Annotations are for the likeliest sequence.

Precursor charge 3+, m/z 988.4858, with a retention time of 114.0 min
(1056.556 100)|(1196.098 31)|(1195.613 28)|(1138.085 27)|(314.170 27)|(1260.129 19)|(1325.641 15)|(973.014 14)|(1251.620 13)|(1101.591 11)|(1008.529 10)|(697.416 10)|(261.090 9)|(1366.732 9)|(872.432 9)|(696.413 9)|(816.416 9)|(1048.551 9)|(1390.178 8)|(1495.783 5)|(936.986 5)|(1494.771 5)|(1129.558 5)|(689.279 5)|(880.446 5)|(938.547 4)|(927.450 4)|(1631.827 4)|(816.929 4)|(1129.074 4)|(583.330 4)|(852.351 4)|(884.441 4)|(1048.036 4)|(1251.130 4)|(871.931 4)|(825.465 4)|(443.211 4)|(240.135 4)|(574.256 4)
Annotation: 583.330 y5, 696.413 y6, 825.465 y7, 938.547 y8, 1101.591 y9, 1366.732 y11, 1494.771 y12, 1631.827 y13, 816.416 y13++, 880.446 y14++, 936.986 y15++, 1056.556 y18++, 1138.085 y19++, 1195.613 y20++, 1260.129 y21++, 1325.641 y22++, 1390.178 y23++, 314.170 b3, 574.256 b5, 689.279 b6, 852.351 b7, 871.931 y14-NH3++, 1048.036 y18-NH3++, 1129.074 y19-H2O++, 1129.558 y19-NH3++, 1251.130 y21-H2O++, 1251.620 y21-NH3++, 240.135 int(PAA), 261.090 int(EM), 1495.783 y12 isotope
Interpretation: LAEMEDYPAALQHQHQYLELAHSLR (confident)
Modified residues: none
Chemical formula: C131H199N37O40S
Intensity explained: 78%
Bonds covered: 16 of 24
Source protein: Tonsoku-like protein (TONSL, Q96HA7)
Position in protein: 77-101
Protein's organism: Homo sapiens

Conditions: Taxon: Homo sapiens. Recorded for this sample: strain: K562; treatment: none (nuclear proteome); extract: nuclear extract, FASP digest; method: label-free, SAX fractionation; fraction: SAX pH 4. Proteolytic enzyme: trypsin. Fragmentation = HCD.